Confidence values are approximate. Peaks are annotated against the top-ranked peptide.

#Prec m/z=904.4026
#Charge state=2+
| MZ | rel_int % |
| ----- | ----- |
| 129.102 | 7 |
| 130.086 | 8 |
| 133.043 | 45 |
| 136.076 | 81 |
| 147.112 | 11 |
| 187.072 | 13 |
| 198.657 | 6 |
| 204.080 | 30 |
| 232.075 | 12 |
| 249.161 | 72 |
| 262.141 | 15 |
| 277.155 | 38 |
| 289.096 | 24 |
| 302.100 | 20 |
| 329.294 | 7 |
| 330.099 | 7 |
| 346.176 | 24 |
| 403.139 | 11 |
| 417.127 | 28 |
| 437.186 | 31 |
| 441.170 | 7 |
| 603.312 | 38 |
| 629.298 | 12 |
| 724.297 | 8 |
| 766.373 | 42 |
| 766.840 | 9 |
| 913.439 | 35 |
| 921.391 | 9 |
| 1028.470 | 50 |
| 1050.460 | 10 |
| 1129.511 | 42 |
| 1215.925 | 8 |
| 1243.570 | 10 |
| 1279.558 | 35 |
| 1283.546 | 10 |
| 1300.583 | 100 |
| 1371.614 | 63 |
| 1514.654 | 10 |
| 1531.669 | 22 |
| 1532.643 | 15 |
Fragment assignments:
  147.112 y1 +K
  262.141 y2 +D
  603.312 y5 +NNL
  766.373 y6 +Y
  913.439 y7 +F
  1028.470 y8 +D
  1129.511 y9 +T
  1243.570 y10 +N
  1300.583 y11 +G
  1371.614 y12 +A
  1531.669 y13 +C[Carbamidomethyl]
  277.155 b2 +YL
  437.186 b3 +C[Carbamidomethyl]
  129.102 y1-H2O
  130.086 y1-NH3
  1283.546 y11-NH3
  249.161 a2
  204.080 int(C[Carbamidomethyl]A-CO)
  232.075 int(C[Carbamidomethyl]A)
  289.096 int(C[Carbamidomethyl]AG)
  403.139 int(C[Carbamidomethyl]AGN)
  133.043 immonium C(cam)
  136.076 immonium Y
Peptide call: YLC[Carbamidomethyl]AGNTDFYNNLDK
Confidence: 0.99
Modifications: carbamidomethylation on C3
Formula: C79H114N20O27S
Calculated monoisotopic mass: 1806.7883 Da
Precursor mass error: +1.3 ppm
Intensity explained: 78%
Cleavages seen: 11 of 14
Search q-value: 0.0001
Precursor neutral mass: 1806.791 Da
Order not fixed by the main ion series: Y1-L2, N11-L13

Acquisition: Species listed for the study: Spodoptera frugiperda and Trichoplusia ni. Recorded for this sample: strain: High Five; material: cells; extract: tryptic peptides, high pH reversed-phase prefractionated; method: MaxQuant Andromeda peak list, HCD FTMS. Proteins were subjected to digestion with trypsin. Multiply charged fragments may be listed at their singly charged m/z, since the data were charge-deconvoluted.